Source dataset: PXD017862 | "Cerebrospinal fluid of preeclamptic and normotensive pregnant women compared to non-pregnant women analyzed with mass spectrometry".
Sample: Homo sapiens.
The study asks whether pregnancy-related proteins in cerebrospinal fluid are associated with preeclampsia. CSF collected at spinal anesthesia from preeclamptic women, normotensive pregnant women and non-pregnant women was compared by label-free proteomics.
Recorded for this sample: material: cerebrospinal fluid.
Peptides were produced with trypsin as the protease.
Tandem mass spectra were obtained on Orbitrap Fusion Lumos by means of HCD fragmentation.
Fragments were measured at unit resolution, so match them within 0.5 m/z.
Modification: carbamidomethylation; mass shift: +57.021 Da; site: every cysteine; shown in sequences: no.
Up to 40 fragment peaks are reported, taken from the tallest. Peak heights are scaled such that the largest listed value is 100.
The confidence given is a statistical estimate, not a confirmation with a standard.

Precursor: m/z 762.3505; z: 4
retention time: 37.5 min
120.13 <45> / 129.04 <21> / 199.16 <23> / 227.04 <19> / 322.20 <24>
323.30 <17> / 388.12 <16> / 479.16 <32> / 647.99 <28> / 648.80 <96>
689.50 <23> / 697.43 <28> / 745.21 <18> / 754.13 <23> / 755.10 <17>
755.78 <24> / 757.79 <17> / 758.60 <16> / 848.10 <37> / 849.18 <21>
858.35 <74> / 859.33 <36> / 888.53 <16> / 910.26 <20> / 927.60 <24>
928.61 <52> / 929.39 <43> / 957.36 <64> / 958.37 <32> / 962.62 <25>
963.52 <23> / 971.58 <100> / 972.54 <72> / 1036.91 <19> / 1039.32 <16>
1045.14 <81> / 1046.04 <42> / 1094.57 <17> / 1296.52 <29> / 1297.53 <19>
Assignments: 927.60 (y7+); 689.50 (y11++); 848.10 (y14++ +SVM); 971.58 (y16++ +SC); 647.99 (y16+++); 1045.14 (y17++ +F); 858.35 (b7+); 957.36 (b8+ +V); 479.16 (b8++); 129.04 (y1-H2O+); 910.26 (y7-NH3+); 962.62 (y16-H2O++); 227.04 (b2-NH3+); 1094.57 (y18++ or y9-NH3+); 757.79 (precursor-H2O++++); 120.13 (imm(F)); 859.33 (b7+ M+1); 958.37 (b8+ M+1)
Peptide call: SRWQQ[+0.9840]GNVFSCSVMHEALHNHYTQK isolated at M+1
Conf.: 40%
Other candidates: SRWQ[+0.9840]QGNVFSCSVMHEALHNHYTQK isolated at M+1 (confidence 40%); none of these (confidence 20%)
Observed mass: 3045.373 Da (M+1 peak)